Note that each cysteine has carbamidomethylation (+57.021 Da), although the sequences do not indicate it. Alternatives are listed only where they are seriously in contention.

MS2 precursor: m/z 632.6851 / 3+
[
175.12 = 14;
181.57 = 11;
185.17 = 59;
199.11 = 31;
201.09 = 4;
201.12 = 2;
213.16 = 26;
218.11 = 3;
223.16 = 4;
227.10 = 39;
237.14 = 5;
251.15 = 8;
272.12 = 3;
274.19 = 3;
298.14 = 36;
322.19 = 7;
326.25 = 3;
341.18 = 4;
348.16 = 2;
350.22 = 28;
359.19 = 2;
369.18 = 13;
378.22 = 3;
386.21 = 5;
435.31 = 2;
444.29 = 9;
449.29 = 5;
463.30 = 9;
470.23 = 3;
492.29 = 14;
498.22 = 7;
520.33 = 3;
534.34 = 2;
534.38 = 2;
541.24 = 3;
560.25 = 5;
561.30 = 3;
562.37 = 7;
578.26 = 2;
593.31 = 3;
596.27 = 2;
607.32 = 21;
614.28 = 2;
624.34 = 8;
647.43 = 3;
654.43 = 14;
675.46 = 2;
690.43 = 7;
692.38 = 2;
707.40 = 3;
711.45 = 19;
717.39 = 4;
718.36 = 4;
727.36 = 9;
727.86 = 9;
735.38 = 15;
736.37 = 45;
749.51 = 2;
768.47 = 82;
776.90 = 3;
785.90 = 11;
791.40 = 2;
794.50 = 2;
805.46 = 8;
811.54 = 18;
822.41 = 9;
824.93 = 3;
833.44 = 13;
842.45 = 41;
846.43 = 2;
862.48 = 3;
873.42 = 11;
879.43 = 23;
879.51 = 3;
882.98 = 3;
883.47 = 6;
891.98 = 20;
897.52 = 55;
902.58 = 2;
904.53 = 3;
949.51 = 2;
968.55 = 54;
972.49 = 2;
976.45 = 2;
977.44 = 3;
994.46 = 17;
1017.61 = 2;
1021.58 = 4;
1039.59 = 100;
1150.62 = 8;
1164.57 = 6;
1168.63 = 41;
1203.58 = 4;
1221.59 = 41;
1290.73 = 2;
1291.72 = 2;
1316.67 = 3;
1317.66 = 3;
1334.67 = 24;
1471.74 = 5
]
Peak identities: 175.12 = y1 +R, 322.19 = y2 +F, 492.29 = y3 +K(ac), 607.32 = y4 +D, 735.38 = y5 +Q, 822.41 = y6 +S, 879.43 = y7 +G, 994.46 = y8 +D, 1164.57 = y9 +K(ac), 1221.59 = y10 +G, 1334.67 = y11 +L, 1471.74 = y12 +H, 736.37 = y12++, 785.90 = y13++ +V, 842.45 = y14++ +L, 891.98 = y15++ +V, 213.16 = b2 +IV, 326.25 = b3 +L, 562.37 = b5 +VH, 675.46 = b6 +L, 902.58 = b8 +GK(ac), 1017.61 = b9 +D, 718.36 = y5-NH3, 359.19 = y5-H2O++, 976.45 = y8-H2O, 977.44 = y8-NH3, 1203.58 = y10-H2O, 1316.67 = y11-H2O, 727.36 = y12-H2O++, 727.86 = y12-NH3++, 776.90 = y13-H2O++, 833.44 = y14-H2O++, 882.98 = y15-H2O++, 883.47 = y15-NH3++, 185.17 = a2, 534.38 = a5, 350.22 = LVH internal, 449.29 = VLVH internal, 463.30 = LVHL internal, 1317.66 = y11-H2O isotope
Putative peptide: IVLVHLGK(ac)DGSQDK(ac)FR
How sure: highly likely, 90%
Formula: C85H138N24O25
Monoisotopic mass: 1895.0265 Da
Explained intensity: 43%
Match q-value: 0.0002
From protein: DNA-directed RNA polymerase I subunit RPA135 (RPA135, P22138)
Order not shown by the fragments: none

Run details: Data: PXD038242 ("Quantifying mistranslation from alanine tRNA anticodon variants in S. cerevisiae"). The sample was obtained from Saccharomyces cerevisiae. The sample: material: cells; medium: medium lacking leucine and uracil. Digested with trypsin. MS instrument: Orbitrap Eclipse | fragmentation: HCD.